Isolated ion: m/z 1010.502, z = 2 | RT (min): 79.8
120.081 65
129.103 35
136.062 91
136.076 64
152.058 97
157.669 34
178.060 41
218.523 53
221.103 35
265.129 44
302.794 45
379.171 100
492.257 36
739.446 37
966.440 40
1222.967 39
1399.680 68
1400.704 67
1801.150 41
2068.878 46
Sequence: [Delta:H(2)C(2)]-THNLEPYFESFINNLR (prob. 0.30)
Neutral mass: 2018.989 Da
Fragment assignments: 120.081 imm. F, 136.076 imm. Y, 265.129 b2, 379.171 b3, 492.257 b4, 1399.680 y11

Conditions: Digestion was done with trypsin. For these measurements the instrument was Q Exactive HF.